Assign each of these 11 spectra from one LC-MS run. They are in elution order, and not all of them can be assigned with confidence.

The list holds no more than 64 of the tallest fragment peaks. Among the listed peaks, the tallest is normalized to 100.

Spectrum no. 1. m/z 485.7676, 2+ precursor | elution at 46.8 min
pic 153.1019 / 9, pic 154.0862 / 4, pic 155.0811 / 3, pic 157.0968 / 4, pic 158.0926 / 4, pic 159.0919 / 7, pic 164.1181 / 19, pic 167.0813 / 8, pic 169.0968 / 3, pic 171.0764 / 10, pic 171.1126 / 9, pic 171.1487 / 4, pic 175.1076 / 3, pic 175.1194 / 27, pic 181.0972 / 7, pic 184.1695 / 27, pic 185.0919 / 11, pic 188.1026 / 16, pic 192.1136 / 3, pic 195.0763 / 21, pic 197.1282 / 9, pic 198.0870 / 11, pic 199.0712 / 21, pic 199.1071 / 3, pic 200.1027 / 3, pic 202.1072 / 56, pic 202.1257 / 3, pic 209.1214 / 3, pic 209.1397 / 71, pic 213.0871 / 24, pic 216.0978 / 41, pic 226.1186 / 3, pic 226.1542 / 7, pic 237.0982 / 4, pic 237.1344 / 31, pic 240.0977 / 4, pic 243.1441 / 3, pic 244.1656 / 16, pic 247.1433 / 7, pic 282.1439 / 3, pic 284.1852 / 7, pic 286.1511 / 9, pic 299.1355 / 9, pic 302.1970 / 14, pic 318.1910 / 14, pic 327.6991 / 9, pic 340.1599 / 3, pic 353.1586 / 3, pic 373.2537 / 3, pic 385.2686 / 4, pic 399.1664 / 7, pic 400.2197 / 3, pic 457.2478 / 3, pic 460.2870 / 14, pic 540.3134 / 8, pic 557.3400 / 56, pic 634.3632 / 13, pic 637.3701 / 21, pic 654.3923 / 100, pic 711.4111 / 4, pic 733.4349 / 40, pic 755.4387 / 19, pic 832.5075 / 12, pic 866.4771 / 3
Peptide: NTTPPSLAR(me) (weak)
Measured neutral mass: 969.521 Da
Annotation:
373.2537,y3
460.2870,y4
557.3400,y5
654.3923,y6
327.6991,y6++
755.4387,y7
216.0978,b2
243.1441,y2-NH3
540.3134,y5-NH3
637.3701,y6-NH3
198.0870,b2-H2O
199.0712,b2-NH3
299.1355,b3-H2O
188.1026,a2
282.1439,int. PPS

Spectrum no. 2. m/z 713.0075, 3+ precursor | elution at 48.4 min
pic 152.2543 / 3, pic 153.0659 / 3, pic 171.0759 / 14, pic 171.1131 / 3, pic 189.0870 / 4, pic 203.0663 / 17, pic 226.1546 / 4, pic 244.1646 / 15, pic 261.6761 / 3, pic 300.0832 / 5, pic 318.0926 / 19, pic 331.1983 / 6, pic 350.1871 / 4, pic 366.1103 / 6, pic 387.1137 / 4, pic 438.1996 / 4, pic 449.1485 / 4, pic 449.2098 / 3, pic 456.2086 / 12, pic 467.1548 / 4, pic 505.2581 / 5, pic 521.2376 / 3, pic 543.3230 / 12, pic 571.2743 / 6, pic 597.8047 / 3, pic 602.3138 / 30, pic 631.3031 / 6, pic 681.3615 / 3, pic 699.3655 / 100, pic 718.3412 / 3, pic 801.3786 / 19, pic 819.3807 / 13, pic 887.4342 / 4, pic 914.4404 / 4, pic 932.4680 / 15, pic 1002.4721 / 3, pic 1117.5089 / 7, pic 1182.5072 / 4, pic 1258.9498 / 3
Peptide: KSASQESTLSDDSTPPSSSPK via the M+1 peak (very strong)
Mods: none
Calculated monoisotopic mass: 2134.9866 Da
Protein match: Sterile alpha motif domain-containing protein 14 (Samd14, Q8K070)
Measured neutral mass: 2136.001 Da (M+1 peak)
Annotation:
244.1646,y2
331.1983,y3
505.2581,y5
602.3138,y6
699.3655,y7
350.1871,y7++
887.4342,y9
1002.4721,y10
1117.5089,y11
631.3031,b6
718.3412,b7
819.3807,b8
932.4680,b9
226.1546,y2-H2O
681.3615,y7-H2O
801.3786,b8-H2O
171.0759,int. ST-H2O
189.0870,int. ST
203.0663,int. SD
300.0832,int. SDD-H2O
318.0926,int. SDD
456.2086,int. PPSSS

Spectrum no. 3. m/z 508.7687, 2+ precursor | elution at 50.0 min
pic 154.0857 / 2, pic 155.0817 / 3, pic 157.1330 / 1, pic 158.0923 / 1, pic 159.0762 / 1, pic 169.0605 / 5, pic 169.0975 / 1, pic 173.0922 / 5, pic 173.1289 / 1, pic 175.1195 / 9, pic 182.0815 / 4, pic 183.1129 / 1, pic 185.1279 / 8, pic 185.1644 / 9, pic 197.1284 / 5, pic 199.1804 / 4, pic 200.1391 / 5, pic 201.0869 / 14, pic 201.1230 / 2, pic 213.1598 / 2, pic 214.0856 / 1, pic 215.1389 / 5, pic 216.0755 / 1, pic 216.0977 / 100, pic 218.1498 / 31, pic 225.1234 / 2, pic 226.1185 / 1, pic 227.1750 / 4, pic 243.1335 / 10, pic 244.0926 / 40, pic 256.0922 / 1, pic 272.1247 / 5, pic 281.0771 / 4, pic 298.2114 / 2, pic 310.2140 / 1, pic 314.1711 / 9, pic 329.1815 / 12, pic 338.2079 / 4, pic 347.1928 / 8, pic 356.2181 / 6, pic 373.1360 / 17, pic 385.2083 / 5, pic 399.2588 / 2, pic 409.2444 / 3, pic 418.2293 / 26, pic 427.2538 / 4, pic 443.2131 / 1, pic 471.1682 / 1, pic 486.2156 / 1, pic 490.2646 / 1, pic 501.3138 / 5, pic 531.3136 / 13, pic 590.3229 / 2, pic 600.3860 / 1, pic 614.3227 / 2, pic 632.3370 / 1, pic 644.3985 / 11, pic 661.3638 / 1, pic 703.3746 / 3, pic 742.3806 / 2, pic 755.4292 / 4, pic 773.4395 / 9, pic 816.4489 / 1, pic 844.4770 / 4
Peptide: (cam)-DAELIAEAK (moderate) / D(cam)AELIAEAK (very weak)
These differ only in where the modification sits.
Protein match: Dystrophin (Dmd, P11531)
Measured neutral mass: 1015.523 Da
Annotation under the best match:
218.1498,y2
347.1928,y3
418.2293,y4
531.3136,y5
644.3985,y6
773.4395,y7
844.4770,y8
244.0926,b2
373.1360,b3
486.2156,b4
200.1391,y2-H2O
201.1230,y2-NH3
329.1815,y3-H2O
755.4292,y7-H2O
216.0977,a2
157.1330,int. IA-CO
173.0922,int. AE-CO
185.1279,int. IA
199.1804,int. LI-CO
201.0869,int. AE
215.1389,int. EL-CO
225.1234,int. EL-H2O
227.1750,int. LI
243.1335,int. EL
272.1247,int. AEA
298.2114,int. LIA
314.1711,int. AEL
338.2079,int. ELI-H2O
356.2181,int. ELI
385.2083,int. IAEA
427.2538,int. AELI

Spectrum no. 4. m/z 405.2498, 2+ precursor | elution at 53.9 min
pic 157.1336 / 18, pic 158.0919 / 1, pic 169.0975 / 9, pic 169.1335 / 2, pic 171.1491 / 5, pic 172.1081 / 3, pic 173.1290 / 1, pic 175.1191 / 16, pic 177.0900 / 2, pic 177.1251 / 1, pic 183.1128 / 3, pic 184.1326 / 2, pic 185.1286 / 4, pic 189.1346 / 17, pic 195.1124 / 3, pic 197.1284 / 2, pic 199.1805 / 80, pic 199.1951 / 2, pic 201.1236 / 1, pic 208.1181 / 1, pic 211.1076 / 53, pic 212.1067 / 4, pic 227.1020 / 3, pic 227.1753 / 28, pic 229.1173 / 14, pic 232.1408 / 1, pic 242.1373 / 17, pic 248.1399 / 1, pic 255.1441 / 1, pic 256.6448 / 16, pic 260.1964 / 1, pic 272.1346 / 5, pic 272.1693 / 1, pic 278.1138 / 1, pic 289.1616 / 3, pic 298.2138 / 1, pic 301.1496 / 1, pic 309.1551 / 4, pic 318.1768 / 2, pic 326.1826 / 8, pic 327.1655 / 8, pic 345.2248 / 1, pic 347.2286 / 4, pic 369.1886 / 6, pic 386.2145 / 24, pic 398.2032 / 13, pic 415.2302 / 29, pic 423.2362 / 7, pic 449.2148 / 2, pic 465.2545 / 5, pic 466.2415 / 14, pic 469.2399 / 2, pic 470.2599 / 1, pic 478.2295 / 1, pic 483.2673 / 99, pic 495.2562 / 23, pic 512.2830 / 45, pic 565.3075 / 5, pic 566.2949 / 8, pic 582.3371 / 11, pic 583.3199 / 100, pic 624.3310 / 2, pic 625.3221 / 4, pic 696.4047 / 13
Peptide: IIAPPE(me)R (weak) / IIAPPER(me) (very weak)
These differ only in where the modification sits.
Measured neutral mass: 808.485 Da
Annotation under the best match:
175.1191,y1
318.1768,y2
415.2302,y3
512.2830,y4
256.6448,y4++
583.3199,y5
696.4047,y6
227.1753,b2
298.2138,b3
158.0919,y1-NH3
301.1496,y2-NH3
398.2032,y3-NH3
495.2562,y4-NH3
565.3075,y5-H2O
566.2949,y5-NH3
199.1805,a2
157.1336,int. IA-CO
169.0975,int. AP
185.1286,int. IA
195.1124,int. PP

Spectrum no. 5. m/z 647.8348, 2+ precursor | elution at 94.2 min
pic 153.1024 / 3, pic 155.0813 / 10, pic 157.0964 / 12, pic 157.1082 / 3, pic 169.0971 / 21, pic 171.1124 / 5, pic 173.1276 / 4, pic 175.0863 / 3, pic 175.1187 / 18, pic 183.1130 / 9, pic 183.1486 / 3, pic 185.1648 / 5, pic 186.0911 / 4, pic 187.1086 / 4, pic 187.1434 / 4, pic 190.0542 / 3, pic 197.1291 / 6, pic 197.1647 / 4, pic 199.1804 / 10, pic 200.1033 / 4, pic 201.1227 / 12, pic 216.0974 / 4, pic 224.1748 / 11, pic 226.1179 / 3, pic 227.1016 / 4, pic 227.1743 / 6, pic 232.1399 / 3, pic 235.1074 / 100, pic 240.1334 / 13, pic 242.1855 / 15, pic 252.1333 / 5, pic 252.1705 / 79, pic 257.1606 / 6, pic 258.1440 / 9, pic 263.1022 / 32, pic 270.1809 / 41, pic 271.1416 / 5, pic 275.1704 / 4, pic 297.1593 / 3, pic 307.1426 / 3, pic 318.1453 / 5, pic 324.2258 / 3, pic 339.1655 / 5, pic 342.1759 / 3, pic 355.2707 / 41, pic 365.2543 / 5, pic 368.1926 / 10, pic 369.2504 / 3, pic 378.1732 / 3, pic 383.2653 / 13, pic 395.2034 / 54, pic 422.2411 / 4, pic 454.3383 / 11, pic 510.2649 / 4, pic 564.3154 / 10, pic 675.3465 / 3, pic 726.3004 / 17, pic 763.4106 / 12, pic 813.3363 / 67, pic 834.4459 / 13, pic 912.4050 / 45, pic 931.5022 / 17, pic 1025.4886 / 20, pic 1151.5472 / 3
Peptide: (fo)-KLLVSSEDYGR (moderate) / K(fo)LLVSSEDYGR (very weak)
These differ only in where the modification sits.
Protein match: Spectrin alpha chain, non-erythrocytic 1 (Sptan1, P16546)
Measured neutral mass: 1293.655 Da
Annotation under the best match:
175.1187,y1
232.1399,y2
395.2034,y3
726.3004,y6
813.3363,y7
912.4050,y8
1025.4886,y9
157.0964,b1
270.1809,b2
383.2653,b3
157.1082,y1-H2O
378.1732,y3-NH3
252.1705,b2-H2O
365.2543,b3-H2O
242.1855,a2
355.2707,a3
169.0971,int. VS-H2O
187.1086,int. VS
199.1804,int. LL-CO
227.1743,int. LL

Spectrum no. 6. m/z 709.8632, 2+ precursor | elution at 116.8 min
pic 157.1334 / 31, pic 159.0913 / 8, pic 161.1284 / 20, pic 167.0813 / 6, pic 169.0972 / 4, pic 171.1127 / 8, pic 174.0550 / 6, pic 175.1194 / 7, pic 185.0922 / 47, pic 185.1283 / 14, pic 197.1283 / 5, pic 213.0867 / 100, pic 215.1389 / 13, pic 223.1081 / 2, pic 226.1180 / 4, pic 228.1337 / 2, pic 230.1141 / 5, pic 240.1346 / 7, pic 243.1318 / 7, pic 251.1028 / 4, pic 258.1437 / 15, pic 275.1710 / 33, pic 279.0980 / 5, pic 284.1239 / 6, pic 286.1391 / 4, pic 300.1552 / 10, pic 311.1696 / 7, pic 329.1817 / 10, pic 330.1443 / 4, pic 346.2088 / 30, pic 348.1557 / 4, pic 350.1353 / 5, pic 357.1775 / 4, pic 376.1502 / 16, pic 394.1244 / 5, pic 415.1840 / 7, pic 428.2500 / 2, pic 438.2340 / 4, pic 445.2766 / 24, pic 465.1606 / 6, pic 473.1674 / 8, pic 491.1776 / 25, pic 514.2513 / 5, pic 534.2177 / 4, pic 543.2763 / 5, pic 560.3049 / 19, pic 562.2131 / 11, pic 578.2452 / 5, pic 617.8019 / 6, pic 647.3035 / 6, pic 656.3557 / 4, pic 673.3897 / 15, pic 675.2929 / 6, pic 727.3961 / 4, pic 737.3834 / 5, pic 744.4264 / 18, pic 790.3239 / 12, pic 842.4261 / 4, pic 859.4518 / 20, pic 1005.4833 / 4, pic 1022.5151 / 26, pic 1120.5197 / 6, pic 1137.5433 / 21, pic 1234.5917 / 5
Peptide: no reliable match
Measured neutral mass: 1417.712 Da

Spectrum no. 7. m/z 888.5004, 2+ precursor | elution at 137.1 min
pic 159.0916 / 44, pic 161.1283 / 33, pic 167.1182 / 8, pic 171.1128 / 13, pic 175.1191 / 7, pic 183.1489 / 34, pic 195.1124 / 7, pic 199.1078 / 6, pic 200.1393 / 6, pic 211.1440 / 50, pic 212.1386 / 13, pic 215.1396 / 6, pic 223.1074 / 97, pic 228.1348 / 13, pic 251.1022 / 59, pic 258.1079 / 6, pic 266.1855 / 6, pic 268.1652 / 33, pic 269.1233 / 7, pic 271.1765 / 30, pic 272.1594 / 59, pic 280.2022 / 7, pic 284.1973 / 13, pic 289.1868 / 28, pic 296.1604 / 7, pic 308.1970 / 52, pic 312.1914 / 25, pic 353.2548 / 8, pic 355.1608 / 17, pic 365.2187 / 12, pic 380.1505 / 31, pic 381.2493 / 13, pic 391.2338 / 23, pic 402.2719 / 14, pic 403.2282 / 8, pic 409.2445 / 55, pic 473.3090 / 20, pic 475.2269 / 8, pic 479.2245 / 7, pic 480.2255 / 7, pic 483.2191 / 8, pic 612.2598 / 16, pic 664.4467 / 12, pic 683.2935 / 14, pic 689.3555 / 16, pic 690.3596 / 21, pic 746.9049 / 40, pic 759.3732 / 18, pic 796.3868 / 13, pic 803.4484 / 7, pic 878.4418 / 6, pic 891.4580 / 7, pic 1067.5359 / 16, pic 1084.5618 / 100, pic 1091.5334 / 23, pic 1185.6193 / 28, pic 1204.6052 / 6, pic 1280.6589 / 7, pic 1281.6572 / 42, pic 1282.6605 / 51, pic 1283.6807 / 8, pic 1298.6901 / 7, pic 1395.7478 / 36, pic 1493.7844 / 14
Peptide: no reliable match
Measured neutral mass: 1774.986 Da

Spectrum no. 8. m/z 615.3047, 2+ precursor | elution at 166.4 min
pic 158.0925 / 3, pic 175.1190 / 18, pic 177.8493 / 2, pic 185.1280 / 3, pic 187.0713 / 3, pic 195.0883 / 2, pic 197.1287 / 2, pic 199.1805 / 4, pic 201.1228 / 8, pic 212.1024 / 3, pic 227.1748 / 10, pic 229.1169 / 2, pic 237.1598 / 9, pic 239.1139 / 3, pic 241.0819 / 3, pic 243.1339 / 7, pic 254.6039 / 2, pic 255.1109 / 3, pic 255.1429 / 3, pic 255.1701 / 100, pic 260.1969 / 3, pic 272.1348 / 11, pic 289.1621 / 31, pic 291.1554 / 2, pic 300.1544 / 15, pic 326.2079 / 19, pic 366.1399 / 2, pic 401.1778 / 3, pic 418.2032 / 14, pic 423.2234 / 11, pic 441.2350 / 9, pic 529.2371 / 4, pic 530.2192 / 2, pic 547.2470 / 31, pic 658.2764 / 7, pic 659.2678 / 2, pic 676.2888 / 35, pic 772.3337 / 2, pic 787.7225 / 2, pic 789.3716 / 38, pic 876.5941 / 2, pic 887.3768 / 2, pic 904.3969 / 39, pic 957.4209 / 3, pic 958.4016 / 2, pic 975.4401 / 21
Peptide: (fo)-ILADLEEENR (strong)
Mods: formylation on the N-terminus
Calculated monoisotopic mass: 1228.5935 Da
Protein match: Dystrophin (Dmd, P11531)
Measured neutral mass: 1228.595 Da
Annotation:
175.1190,y1
289.1621,y2
418.2032,y3
547.2470,y4
676.2888,y5
789.3716,y6
904.3969,y7
975.4401,y8
255.1701,b2
326.2079,b3
441.2350,b4
158.0925,y1-NH3
272.1348,y2-NH3
401.1778,y3-NH3
529.2371,y4-H2O
530.2192,y4-NH3
658.2764,y5-H2O
659.2678,y5-NH3
887.3768,y7-NH3
957.4209,y8-H2O
958.4016,y8-NH3
237.1598,b2-H2O
423.2234,b4-H2O
227.1748,a2
185.1280,int. LA
187.0713,int. AD
201.1228,int. DL-CO
229.1169,int. DL
243.1339,int. LE
300.1544,int. LAD

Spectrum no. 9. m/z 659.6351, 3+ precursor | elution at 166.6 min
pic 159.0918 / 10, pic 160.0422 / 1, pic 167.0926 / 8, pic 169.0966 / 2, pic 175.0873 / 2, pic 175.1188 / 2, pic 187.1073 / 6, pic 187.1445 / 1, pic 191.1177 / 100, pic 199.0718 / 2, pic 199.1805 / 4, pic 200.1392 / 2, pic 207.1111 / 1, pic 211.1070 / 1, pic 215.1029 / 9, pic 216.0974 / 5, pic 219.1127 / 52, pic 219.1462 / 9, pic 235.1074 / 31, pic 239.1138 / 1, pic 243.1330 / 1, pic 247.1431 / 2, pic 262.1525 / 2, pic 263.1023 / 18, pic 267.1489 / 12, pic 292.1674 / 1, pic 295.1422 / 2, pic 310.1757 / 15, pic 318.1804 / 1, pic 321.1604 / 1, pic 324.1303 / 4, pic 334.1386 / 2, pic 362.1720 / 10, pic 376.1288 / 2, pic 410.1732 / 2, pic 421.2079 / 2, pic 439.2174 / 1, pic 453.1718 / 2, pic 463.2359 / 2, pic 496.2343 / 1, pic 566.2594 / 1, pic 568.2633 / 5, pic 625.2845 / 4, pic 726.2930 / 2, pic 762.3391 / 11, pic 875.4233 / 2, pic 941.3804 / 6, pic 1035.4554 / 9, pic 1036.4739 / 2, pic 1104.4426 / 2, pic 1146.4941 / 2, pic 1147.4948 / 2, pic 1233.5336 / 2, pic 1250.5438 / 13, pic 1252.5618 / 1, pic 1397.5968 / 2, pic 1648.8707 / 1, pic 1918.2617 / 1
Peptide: AFVDFFSQC(cam)LH(cam)EEYK (moderate) / AFVDFFSQC(cam)LHE(cam)EYK (very weak)
These differ only in where the modification sits.
Measured neutral mass: 1975.883 Da
Annotation under the best match:
310.1757,y2
439.2174,y3
568.2633,y4
762.3391,y5
875.4233,y6
1035.4554,y7
1250.5438,y9
219.1127,b2
318.1804,b3
292.1674,y2-H2O
421.2079,y3-H2O
211.1070,y3-H2O++
1146.4941,y8-NH3
191.1177,a2
187.1073,int. VD-CO
207.1111,int. FS-CO
215.1029,int. VD
216.0974,int. SQ
235.1074,int. FS
247.1431,int. FV
263.1023,int. DF
267.1489,int. FF-CO
295.1422,int. FF
324.1303,int. H(cam)E
362.1720,int. FVD
376.1288,int. SQC(cam)
410.1732,int. DFF
453.1718,int. H(cam)EE
566.2594,int. LH(cam)EE
1147.4948,y8-NH3 iso1

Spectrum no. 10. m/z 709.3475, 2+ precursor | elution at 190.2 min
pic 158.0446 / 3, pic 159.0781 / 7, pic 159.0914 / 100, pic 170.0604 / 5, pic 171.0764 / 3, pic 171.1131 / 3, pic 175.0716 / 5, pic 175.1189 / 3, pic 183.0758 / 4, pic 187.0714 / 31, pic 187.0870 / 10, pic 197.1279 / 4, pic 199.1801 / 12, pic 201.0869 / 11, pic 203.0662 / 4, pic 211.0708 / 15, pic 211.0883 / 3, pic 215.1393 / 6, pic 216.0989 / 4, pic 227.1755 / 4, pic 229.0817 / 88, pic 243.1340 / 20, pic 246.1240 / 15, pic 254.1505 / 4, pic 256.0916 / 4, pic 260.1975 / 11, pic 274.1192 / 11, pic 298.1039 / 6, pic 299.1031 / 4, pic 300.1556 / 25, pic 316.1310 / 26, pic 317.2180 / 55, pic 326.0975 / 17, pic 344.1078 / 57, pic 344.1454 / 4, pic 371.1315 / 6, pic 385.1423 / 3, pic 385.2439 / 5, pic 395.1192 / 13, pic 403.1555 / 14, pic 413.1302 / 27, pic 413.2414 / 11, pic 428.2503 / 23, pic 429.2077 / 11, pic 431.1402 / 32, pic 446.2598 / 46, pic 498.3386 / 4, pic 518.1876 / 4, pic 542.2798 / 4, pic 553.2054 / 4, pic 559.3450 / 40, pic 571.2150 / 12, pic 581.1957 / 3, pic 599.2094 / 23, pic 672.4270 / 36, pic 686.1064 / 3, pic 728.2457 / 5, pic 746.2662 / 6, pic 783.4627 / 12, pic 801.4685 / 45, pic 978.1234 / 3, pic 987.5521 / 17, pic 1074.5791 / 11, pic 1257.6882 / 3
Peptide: (fo)-EADSWEIIEGLK (strong)
Mods: formylation on the N-terminus
Calculated monoisotopic mass: 1416.6773 Da
Protein match: Oxysterol-binding protein-related protein 6 (Osbpl6, Q8BXR9)
Measured neutral mass: 1416.680 Da
Annotation:
260.1975,y2
317.2180,y3
446.2598,y4
559.3450,y5
672.4270,y6
801.4685,y7
987.5521,y8
1074.5791,y9
158.0446,b1
229.0817,b2
344.1078,b3
431.1402,b4
746.2662,b6
428.2503,y4-H2O
783.4627,y7-H2O
211.0708,b2-H2O
326.0975,b3-H2O
413.1302,b4-H2O
599.2094,b5-H2O
728.2457,b6-H2O
201.0869,a2
159.0781,int. AD-CO
171.1131,int. GL
175.0716,int. DS-CO
187.0714,int. AD
199.1801,int. II-CO
203.0662,int. DS
215.1393,int. EI-CO
227.1755,int. II
243.1340,int. EI
246.1240,int. SW-CO
274.1192,int. SW
300.1556,int. IEG
316.1310,int. WE
413.2414,int. IIEG
518.1876,int. DSWE
159.0914,immonium W

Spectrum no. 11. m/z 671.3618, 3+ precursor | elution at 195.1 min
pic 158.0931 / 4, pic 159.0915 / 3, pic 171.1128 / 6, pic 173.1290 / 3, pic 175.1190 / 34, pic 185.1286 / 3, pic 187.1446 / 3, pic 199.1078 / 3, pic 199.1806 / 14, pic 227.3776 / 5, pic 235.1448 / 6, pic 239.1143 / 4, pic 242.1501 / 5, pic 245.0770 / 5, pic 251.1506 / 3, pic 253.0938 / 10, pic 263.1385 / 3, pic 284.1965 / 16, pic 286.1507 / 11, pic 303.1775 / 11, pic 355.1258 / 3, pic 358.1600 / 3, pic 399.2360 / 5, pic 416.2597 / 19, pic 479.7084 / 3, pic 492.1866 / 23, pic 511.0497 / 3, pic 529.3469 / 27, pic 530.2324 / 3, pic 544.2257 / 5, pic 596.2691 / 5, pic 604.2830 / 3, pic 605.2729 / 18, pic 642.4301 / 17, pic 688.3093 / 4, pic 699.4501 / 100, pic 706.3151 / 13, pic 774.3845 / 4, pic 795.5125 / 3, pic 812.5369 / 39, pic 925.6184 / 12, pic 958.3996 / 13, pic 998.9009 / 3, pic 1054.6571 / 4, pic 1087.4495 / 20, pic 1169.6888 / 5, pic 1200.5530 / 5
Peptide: (fo)-YYHLTHDELIGLLLQR (strong)
Mods: formylation on the N-terminus
Calculated monoisotopic mass: 2011.0527 Da
Protein match: Rab11 family-interacting protein 5 (Rab11fip5, Q8R361)
Measured neutral mass: 2011.064 Da
Annotation:
175.1190,y1
303.1775,y2
416.2597,y3
529.3469,y4
642.4301,y5
699.4501,y6
812.5369,y7
925.6184,y8
1054.6571,y9
1169.6888,y10
355.1258,b2
492.1866,b3
605.2729,b4
706.3151,b5
958.3996,b7
479.7084,b7++
1087.4495,b8
544.2257,b8++
158.0931,y1-NH3
286.1507,y2-NH3
399.2360,y3-NH3
795.5125,y7-NH3
688.3093,b5-H2O
171.1128,int. IG
239.1143,int. TH
242.1501,int. LQ
245.0770,int. DE
251.1506,int. HL
253.0938,int. HD
284.1965,int. LIG
358.1600,int. DEL

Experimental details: Sample: Mus musculus. The study built a mouse with a hemagglutinin (HA) tag inserted specifically into the short dystrophin product Dp71, to follow native Dp71 expression in the brain. Anti-HA pull-downs were used to find Dp71 binding partners in synaptic and glial complexes. The one run deposited comes from the tag-insertion (transgenic) mouse. Digest: trypsin. The peptide ions were fragmented by HCD; the mass spectrometer was Q Exactive.